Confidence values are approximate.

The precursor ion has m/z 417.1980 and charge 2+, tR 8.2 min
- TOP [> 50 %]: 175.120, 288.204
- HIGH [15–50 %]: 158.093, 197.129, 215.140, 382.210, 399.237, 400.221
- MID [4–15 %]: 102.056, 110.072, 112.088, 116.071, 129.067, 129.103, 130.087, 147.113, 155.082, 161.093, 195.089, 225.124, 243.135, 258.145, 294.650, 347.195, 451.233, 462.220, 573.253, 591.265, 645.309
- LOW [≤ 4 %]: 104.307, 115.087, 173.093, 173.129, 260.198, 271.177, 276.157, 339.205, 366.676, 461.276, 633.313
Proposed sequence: EIEDAEK
Estimated probability: 0.50
Competing matches: ELEDAEK, probability 0.50
Leucine and isoleucine cannot be told apart here.
Explained peaks under the best match: 102.056 a(1) | 129.103 y(1)-H2O | 130.087 y(1)-NH3 | 147.113 y(1) | 215.140 a(2) | 225.124 b(2)-H2O | 243.135 b(2) | 258.145 y(2)-H2O | 276.157 y(2) | 347.195 y(3) | 462.220 y(4) | 573.253 y(5)-H2O | 591.265 y(5)

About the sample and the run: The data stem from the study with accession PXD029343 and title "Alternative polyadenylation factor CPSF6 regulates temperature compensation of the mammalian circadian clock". Derived from Homo sapiens. Experimental condition: strain: U-2 OS; material: cells. The digesting enzyme was trypsin. Instrument = Q Exactive HF; fragmentation = HCD.